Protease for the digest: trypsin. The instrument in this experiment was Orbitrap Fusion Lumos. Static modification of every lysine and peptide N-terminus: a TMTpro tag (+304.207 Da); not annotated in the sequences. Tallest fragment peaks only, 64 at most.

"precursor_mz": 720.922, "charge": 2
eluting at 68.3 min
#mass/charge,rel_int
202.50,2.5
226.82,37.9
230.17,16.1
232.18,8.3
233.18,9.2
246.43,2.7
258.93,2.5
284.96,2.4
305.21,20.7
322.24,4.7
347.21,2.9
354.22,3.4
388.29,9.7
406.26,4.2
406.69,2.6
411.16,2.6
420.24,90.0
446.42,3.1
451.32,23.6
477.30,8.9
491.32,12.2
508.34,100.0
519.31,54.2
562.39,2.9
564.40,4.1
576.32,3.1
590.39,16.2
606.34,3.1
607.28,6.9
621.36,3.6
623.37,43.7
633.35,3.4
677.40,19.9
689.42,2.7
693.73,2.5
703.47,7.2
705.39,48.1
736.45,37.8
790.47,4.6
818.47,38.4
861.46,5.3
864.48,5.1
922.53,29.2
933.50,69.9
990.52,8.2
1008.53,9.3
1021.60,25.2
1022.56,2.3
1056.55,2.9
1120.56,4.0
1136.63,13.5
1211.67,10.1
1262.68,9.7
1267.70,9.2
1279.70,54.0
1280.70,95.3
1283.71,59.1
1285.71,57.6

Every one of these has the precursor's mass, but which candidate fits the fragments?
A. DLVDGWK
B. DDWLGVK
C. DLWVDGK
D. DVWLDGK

Candidate D. Matched b and y ions by option: 4 for A, 4 for B, 8 for C and 12 for D.

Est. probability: 0.99
Ion assignments:
* 305.21 = tag ion
* 420.24 = b1
* 451.32 = y1
* 491.32 = a2
* 508.34 = y2
* 519.31 = b2
* 606.34 = y3-NH3
* 623.37 = y3
* 677.40 = a3
* 705.39 = b3
* 736.45 = y4
* 790.47 = a4
* 818.47 = b4
* 922.53 = y5
* 933.50 = b5
* 990.52 = b6
* 1021.60 = y6